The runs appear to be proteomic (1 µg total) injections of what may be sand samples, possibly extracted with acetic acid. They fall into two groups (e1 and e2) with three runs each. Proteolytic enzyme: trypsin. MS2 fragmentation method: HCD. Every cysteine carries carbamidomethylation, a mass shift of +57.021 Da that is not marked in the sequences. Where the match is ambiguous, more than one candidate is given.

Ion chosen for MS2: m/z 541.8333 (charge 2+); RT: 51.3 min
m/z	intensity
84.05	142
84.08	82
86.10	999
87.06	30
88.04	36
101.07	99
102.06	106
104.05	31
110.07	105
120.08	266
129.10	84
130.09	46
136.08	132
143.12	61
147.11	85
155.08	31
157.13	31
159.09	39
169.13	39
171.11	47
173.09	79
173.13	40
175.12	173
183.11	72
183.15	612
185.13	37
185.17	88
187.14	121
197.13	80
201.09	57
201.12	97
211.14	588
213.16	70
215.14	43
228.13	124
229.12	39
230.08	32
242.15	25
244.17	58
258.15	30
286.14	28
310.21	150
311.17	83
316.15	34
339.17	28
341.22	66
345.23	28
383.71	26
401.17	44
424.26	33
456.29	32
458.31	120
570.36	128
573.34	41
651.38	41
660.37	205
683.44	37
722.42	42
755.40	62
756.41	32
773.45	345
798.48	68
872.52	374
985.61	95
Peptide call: PLVLSDIVAR
Confidence in the match: 0.99
Other possibilities: none
Mods: none | Formula: C49H87N13O14 | Precursor mass error: +2.3 ppm | Intensity explained: 61% | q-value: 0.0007 | Observed mass: 1081.652 Da
Peak identities: imm. L/I at 86.10, a2 at 183.15, b2 at 211.14, y8 at 872.52, y7 at 773.45, y6 at 660.37, y1 at 175.12, b3 at 310.21, y4 at 458.31, internal LS at 201.12, y9 at 985.61, internal LV-CO at 185.17, internal LS-H2O at 183.11, internal LV at 213.16, internal VA-CO at 143.12, internal VA at 171.11, y5 at 573.34, internal LS-CO at 173.13, internal DI at 229.12, imm. D at 88.04, internal LSD at 316.15, y3 at 345.23